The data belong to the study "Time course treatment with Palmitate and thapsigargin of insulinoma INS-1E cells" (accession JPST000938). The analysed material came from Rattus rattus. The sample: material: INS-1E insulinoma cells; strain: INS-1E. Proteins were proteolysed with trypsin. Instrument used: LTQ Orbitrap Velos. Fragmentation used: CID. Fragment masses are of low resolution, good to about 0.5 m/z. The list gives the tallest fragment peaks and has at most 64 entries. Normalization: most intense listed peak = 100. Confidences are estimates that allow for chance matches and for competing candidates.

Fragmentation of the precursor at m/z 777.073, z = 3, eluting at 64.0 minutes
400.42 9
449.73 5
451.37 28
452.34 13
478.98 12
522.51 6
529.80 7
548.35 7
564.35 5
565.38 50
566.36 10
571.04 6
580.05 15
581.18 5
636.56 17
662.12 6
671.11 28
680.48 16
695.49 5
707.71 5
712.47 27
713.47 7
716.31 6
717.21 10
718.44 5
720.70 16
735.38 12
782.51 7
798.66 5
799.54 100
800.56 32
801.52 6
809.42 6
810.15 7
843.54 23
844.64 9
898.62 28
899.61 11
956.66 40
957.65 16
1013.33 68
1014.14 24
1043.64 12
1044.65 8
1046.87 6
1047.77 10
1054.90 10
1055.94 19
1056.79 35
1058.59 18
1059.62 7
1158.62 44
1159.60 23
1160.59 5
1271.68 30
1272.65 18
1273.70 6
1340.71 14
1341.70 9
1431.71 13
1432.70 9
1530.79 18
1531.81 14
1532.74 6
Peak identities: [(400.42, "y4++"), (449.73, "y5++"), (451.37, "y1+"), (478.98, "b5++"), (529.80, "y6++"), (565.38, "y2+ or b2+"), (571.04, "b7-H2O++"), (580.05, "b7++"), (636.56, "b8++"), (680.48, "b3+"), (695.49, "y3-NH3+"), (712.47, "y3+"), (713.47, "y3+ iso1"), (716.31, "b9++"), (782.51, "y4-NH3+"), (799.54, "y4+"), (800.56, "y4+ iso1"), (809.42, "b11++"), (843.54, "b4+"), (844.64, "b4+ iso1"), (898.62, "y5+"), (899.61, "y5+ iso1"), (956.66, "b5+"), (957.65, "b5+ iso1"), (1043.64, "b6+"), (1044.65, "b6+ iso1"), (1058.59, "y6+"), (1059.62, "y6+ iso1"), (1158.62, "b7+"), (1159.60, "b7+ iso1"), (1271.68, "b8+"), (1272.65, "b8+ iso1"), (1431.71, "b9+"), (1432.70, "b9+ iso1"), (1530.79, "b10+"), (1531.81, "b10+ iso1")]
Match: [iTRAQ8plex]-FLDYLSDLC[Carbamidomethyl]VSM[Oxidation]NK[iTRAQ8plex] (confidence 99%)
Mods: an iTRAQ 8-plex tag on the N-terminus, carbamidomethylation on C9, oxidation on M12 and an iTRAQ 8-plex tag on K14
Calculated mass: 2328.1955 Da
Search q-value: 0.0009
Protein match: Inositol 1,4,5-trisphosphate-gated calcium channel ITPR1 (Itpr1, P29994)
Position in protein: 630-643
Observed mass: 2328.197 Da